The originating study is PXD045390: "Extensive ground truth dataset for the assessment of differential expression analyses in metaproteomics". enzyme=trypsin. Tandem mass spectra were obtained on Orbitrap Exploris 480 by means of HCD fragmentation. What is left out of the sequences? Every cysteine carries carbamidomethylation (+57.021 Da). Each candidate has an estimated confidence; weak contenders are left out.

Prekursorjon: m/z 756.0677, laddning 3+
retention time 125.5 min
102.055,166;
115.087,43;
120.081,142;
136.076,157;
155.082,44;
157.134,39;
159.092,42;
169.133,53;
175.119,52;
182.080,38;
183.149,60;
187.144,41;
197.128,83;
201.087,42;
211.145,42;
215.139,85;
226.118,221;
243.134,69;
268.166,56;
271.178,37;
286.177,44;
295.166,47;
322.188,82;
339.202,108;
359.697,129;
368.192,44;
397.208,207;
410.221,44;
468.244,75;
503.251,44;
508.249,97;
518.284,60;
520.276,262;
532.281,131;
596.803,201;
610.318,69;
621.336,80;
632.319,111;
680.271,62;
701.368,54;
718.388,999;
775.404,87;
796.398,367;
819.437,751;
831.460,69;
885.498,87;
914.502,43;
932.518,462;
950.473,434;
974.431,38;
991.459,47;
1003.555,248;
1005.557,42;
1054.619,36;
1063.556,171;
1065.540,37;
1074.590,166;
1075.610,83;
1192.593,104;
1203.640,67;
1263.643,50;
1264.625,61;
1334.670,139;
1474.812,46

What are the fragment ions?
102.055 E immonium, 120.081 F immonium, 155.082 int. PG, 159.092 W immonium, 169.133 a2, 175.119 y1, 183.149 int. PI-CO, 187.144 int. IT-CO, 197.128 b2, 201.087 int. EA, 211.145 int. PI, 215.139 int. IT, 226.118 y3++, 243.134 int. LE, 268.166 int. PIG, 286.177 int. AIT, 322.188 y2, 339.202 int. PIGA, 359.697 y6++, 397.208 int. PGLE, 410.221 y7++, 468.244 int. PGLEA, 508.249 y4, 610.318 b7, 621.336 y5, 718.388 y6, 796.398 b8, 819.437 y7, 914.502 y8-H2O, 932.518 y8, 950.473 b10, 1003.555 y9, 1063.556 b11, 1074.590 y10, 1192.593 b12, 1203.640 y11, 1263.643 b13, 1334.670 b14

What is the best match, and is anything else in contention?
{"VPIGAGDWPGLEAAITPLGEFR": "98%"}

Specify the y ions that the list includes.
y1, y2, y3, y4, y5, y6, y7, y8, y9, y10 and y11.

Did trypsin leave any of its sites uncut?
No missed cleavages.

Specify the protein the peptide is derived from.
Ribosomal RNA small subunit methyltransferase B (rsmB, Q1MA33, Rhizobium johnstonii), residues 411 to 432; the same sequence is also encoded elsewhere (other genes: 8).